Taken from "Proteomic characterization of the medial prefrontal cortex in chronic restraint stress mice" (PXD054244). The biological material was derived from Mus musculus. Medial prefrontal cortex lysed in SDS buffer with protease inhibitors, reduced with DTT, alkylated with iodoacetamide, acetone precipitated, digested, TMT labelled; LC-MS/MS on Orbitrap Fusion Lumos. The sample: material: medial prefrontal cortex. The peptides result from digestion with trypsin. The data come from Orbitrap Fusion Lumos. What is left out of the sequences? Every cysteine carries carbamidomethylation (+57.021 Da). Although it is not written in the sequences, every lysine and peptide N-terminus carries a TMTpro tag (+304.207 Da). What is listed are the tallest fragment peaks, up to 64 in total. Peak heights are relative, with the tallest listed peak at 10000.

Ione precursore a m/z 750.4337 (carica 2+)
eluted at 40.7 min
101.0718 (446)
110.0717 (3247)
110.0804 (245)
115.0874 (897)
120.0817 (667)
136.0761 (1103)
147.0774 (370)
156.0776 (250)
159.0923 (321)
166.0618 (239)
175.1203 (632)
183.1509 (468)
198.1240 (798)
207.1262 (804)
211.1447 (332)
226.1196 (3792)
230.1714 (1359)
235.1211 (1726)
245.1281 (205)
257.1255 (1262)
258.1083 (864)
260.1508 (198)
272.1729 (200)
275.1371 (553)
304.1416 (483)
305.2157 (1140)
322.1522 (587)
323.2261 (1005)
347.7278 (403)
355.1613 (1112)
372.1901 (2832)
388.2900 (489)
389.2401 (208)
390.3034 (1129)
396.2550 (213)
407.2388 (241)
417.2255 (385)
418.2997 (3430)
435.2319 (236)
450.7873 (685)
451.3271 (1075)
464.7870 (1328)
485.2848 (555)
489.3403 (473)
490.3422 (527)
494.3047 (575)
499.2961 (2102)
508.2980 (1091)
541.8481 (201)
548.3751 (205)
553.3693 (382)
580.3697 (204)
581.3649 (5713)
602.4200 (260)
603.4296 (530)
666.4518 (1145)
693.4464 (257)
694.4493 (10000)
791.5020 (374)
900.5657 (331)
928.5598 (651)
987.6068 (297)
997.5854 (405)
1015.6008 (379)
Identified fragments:
101.07	immonium Q
110.07	immonium H
136.08	immonium Y
147.08	y1
183.15	internal LP-CO
198.12	internal PQ-CO
207.13	internal PH-CO
211.14	internal LP
226.12	internal PQ
235.12	internal PH
257.13	y2-H2O
258.11	y2-NH3
275.14	y2
304.14	internal PHS-H2O
305.22	tag ion
322.15	internal PHS
355.16	y3-NH3
372.19	y3
390.30	a1
418.30	b1
464.79	b5++
499.30	b6-H2O++
508.30	b6++
553.37	a2
581.36	b2
666.45	a3
694.45	b3
791.50	b4
900.57	a5
928.56	b5
987.61	a6
997.59	b6-H2O
1015.60	b6
Likeliest peptide: IYLPHSLPQQ, probability 99%
PTMs: only the fixed ones; Precursor error: +4.0 ppm; Matched intensity: 78%; Cleavages seen: 9 of 9; Stretches of unproven order: none